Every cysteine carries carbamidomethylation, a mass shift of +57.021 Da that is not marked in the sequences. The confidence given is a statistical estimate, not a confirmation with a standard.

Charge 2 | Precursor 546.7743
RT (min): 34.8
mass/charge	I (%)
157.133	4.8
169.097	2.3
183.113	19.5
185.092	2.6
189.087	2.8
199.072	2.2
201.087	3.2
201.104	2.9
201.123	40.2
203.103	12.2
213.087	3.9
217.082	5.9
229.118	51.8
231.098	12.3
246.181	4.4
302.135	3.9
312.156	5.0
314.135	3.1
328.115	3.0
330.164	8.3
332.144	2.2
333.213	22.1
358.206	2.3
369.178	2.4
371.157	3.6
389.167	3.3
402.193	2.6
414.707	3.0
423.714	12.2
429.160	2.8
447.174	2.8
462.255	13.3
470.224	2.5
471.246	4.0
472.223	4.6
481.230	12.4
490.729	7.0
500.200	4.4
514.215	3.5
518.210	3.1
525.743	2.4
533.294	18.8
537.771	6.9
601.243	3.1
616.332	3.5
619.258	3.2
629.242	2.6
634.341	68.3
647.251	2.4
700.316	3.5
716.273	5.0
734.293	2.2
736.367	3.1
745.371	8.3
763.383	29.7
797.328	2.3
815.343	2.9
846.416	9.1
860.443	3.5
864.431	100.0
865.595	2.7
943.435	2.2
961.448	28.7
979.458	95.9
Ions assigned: 864.43 = y8, 979.46 = y9, 634.34 = y6, 229.12 = b2, 201.12 = a2, 763.38 = y7, 961.45 = y9-H2O, 333.21 = y3, 533.29 = y5, 462.26 = y4, 481.23 = y9-H2O^2, 231.10 = internal-TE, 203.10 = internal-TE-CO, 423.71 = y8-H2O^2, 846.42 = y8-H2O, 330.16 = b3, 745.37 = y7-H2O, 537.77 = precursor-H2O^2, 217.08 = internal-DT, 312.16 = b3-H2O, 246.18 = y2, 213.09 = internal-TE-H2O, 302.14 = internal-ETA, 616.33 = y6-H2O, 389.17 = internal-TAES, 201.09 = internal-AE, 314.14 = internal-TET-H2O, 447.17 = internal-DTET, 189.09 = internal-DT-CO, 332.14 = internal-TET, 199.07 = internal-DT-H2O
Peptide candidates:
1. IDTETAESVK: confident
Modifications: none | Theoretical neutral mass: 1091.5346 Da | Precursor error: -0.5 ppm | Intensity explained: 83% | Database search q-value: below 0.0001 | Protein: Cell division protein FtsA (ftsA, O66808) | Protein's organism: Aquifex aeolicus | Neutral mass: 1091.534 Da | Order taken from the database: V9-K10

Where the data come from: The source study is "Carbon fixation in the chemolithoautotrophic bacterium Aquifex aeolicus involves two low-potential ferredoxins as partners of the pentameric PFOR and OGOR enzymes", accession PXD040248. Species: Aquifex aeolicus. Sample conditions: strain: VF5; material: cells; medium: SME mineral medium with thiosulfate under H2/CO2; time: late exponential phase; extract: total protein extract (5% SDS), S-Trap digestion. Proteolysis: trypsin. Fragmentation: HCD; instrument: Q Exactive.